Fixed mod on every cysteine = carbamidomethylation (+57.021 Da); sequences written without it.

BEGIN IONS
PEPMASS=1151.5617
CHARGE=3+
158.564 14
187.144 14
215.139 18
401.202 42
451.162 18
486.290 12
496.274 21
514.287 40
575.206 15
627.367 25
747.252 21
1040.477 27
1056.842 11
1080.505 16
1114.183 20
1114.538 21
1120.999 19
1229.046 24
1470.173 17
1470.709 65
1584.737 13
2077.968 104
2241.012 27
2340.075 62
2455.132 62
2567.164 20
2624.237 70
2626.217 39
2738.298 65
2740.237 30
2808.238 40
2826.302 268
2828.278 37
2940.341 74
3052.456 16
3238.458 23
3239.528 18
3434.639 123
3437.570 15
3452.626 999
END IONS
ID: ITADLLSNGIDVYPQKEFDEDSEDRLVNEK
Assignment confidence: 90%
Molecular formula: C149H234N38O56; Calculated monoisotopic mass: 3451.6631 Da; Precursor error: +0.1 ppm; Source protein: Septin-9 (SEPTIN9, Q9UHD8); Location: 461-490; Organism: Homo sapiens; Measured neutral mass: 3451.663 Da; Order not shown by the fragments: I1-T2, A3-D4, S7-I10, P14-K30
Peak labels: 2826.302 -> y24, 2077.968 -> y17, 2340.075 -> y19, 2455.132 -> y20, 401.202 -> b4, 514.287 -> b5, 2241.012 -> y18, 627.367 -> b6, 496.274 -> b5-H2O, 1120.999 -> y18++, 215.139 -> b2, 1470.173 -> y25++, 3052.456 -> y26, 187.144 -> a2, 486.290 -> a5

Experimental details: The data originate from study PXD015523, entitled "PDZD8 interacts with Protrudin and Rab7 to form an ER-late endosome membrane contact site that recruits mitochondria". The origin of the sample is Homo sapiens. Experimental condition: strain: HCT116; material: cells; treatment: DSP crosslinking; extract: immunoprecipitation, on-bead tryptic digest. Proteolysis: trypsin. Instrument for these spectra: Q Exactive Plus. Fragments with a clear isotope pattern were recalculated as singly charged ions.